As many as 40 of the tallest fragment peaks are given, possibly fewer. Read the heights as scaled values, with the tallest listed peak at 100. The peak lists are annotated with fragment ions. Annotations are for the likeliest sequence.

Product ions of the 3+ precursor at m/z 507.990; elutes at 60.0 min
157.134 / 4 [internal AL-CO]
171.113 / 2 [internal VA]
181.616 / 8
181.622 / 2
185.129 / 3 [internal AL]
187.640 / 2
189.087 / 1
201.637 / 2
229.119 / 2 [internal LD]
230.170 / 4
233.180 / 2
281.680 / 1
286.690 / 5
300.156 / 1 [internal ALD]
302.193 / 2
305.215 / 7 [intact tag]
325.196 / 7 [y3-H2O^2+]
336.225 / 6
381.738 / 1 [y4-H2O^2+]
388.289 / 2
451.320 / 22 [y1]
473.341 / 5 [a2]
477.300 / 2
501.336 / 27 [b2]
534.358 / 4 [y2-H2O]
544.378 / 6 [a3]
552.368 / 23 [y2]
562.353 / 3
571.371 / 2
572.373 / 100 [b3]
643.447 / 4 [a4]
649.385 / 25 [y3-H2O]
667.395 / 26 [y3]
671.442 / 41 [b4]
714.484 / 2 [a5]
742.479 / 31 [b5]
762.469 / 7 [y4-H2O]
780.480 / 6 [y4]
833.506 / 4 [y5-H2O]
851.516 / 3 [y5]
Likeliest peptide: [+304.2071]-PVAVALDTK[+304.2071] [0.90]
Calculated monoisotopic mass: 1520.9423 Da | Neutral mass: 1520.948 Da | Order not fixed by the main ion series: P1-V2

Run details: Species of origin: Mus musculus. Sample details: strain: C57BL/6J; material: substantia nigra; extract: phosphopeptide enrichment (Fe-NTA); method: TMTpro multiplex, Orbitrap LC-MS/MS; mixed conditions: alpha-synuclein monomer or preformed fibril injection, normoxia (21% oxygen) or hypoxia (11% oxygen). Proteins were subjected to digestion with trypsin. For these spectra the fragmentation method was HCD.